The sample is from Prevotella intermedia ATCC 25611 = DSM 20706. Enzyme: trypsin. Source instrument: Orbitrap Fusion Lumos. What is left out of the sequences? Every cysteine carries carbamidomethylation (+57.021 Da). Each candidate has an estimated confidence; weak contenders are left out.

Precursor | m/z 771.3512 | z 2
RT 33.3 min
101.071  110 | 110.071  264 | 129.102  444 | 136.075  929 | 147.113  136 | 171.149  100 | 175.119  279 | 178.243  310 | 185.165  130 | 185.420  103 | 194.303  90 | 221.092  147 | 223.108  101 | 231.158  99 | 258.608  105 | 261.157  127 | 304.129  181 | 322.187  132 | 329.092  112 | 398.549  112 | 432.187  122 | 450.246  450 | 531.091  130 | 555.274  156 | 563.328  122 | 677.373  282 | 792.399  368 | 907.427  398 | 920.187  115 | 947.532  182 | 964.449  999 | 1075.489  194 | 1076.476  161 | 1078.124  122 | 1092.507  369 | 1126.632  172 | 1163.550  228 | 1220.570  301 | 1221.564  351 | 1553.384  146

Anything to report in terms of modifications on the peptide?
Yes. Modification list: deamidation on N8.

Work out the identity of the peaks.
175.119 is y1 +R, 322.187 is y2 +F, 450.246 is y4 +GA, 563.328 is y5 +I, 677.373 is y6 +N, 792.399 is y7 +D, 907.427 is y8 +N(deam), 964.449 is y9 +G, 1092.507 is y10 +Q, 1163.550 is y11 +A, 1220.570 is y12 +G, 1075.489 is y10-NH3, 304.129 is b3-H2O, 432.187 is b5-H2O, 221.092 is YG internal, 101.071 is Q immonium, 136.075 is Y immonium, 1221.564 is y12 iso1

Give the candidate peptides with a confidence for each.
ASYGAQGN(deam)DNIGAFR 0.99

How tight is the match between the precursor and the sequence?
Since the calculated m/z is 771.3526, the error works out to -1.8 ppm.

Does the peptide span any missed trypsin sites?
No site was missed.

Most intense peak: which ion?
The ion observed at m/z 964.449 is y9. It represents the last 9 residues (GNDNIGAFR), charge 1+.